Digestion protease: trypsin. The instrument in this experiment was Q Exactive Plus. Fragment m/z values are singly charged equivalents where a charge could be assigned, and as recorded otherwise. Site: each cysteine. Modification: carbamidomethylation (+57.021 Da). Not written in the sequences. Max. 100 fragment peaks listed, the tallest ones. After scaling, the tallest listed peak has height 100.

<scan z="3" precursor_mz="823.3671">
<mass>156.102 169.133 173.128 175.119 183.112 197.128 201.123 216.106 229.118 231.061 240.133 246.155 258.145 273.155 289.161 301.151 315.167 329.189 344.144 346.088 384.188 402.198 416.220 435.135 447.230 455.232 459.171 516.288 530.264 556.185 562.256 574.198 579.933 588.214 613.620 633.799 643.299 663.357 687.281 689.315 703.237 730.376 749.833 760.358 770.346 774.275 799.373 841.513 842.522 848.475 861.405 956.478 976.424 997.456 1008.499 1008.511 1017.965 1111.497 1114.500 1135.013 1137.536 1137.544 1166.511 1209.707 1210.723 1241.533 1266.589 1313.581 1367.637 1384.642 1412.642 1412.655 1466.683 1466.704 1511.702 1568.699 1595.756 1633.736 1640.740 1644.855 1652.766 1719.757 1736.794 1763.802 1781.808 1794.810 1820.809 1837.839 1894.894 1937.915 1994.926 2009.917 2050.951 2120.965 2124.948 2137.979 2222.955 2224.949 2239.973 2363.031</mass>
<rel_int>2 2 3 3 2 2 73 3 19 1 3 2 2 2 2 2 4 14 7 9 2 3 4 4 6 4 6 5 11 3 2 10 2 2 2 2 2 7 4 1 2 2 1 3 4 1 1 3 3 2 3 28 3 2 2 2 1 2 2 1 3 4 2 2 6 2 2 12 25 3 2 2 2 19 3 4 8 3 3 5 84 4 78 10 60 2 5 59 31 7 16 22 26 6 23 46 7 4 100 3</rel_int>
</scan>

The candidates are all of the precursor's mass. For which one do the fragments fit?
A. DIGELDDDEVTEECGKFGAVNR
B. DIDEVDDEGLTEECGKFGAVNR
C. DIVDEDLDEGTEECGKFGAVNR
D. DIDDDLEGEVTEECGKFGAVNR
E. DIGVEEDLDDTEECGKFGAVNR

Which one? D, DIDDDLEGEVTEECGKFGAVNR. Matched b and y ions per candidate: 15 for A, 16 for B, 14 for C, 23 for D and 13 for E.

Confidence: 0.99
What each peak is: y1+ 175.119 | a2+ 201.123 | b2+ 229.118 | internal-DD 231.061 | y2+ 289.161 | b3+ 344.144 | internal-DDD 346.088 | b4+ 459.171 | y5+ 516.288 | b5-H2O+ 556.185 | b5+ 574.198 | y11++ 633.799 | y6+ 663.357 | b6+ 687.281 | y8+ 848.475 | y9+ 1008.499 | y10+ 1137.544 | y11+ 1266.589 | y12+ 1367.637 | y13+ 1466.704 | y14+ 1595.756 | y15+ 1652.766 | y16-H2O+ 1763.802 | y16+ 1781.808 | y17+ 1894.894 | y18+ 2009.917 | y19+ 2124.948 | y20-NH3+ 2222.955 | y20+ 2239.973